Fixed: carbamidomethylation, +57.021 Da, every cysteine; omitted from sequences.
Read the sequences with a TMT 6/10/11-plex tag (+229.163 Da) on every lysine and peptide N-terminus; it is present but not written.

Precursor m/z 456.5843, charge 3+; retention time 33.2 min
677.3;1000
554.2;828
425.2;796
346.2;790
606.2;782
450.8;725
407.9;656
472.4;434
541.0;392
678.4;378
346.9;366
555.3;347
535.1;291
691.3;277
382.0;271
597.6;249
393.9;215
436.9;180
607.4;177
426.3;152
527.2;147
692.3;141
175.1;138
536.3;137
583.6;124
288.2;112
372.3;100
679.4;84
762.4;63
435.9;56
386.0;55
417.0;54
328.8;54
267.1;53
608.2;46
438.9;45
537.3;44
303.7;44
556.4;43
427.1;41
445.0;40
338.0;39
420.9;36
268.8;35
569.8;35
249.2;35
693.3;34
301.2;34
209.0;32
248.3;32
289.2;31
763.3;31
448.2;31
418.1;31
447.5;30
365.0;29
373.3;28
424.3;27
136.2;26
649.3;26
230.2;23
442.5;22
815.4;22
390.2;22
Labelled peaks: 175.1: y1, 288.2: y2, 425.2: y3, 554.2: y4, 691.3: y5, 346.2: y5^2+, 762.4: y6, 382.0: y6^2+, 301.2: b1, 372.3: b2, 535.1: b3, 606.2: b4, 677.3: b5, 407.9: b6^2+, 472.4: b7^2+, 541.0: b8^2+, 597.6: b9^2+, 450.8: precursor-H2O^3+, 373.3: b2 isotope, 426.3: y3 isotope, 555.3: y4 isotope, 607.4: b4 isotope, 678.4: b5 isotope, 692.3: y5 isotope, 763.3: y6 isotope
Putative peptide: AAYAAHEHLR (confidence 0.99)
Monoisotopic mass: 1366.7309 Da; Share of listed intensity explained: 79%; Bond coverage: 9 of 9; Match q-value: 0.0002; Protein: Neuroblastoma-amplified sequence (PAPYR_3688, A0ABQ8UM75); Residues: 1561-1570; Organism: Paratrimastix pyriformis

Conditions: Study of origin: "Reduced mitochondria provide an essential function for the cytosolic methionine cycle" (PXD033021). The sample under study is from Paratrimastix pyriformis. Conditions of this sample: material: cells; tmt channels: differential centrifugation subcellular fractions (LOPIT). The proteins underwent trypsin digestion. Precursors were fragmented using CID; instrument: Orbitrap Fusion. Fragments were measured at unit resolution, so match them within 0.5 m/z.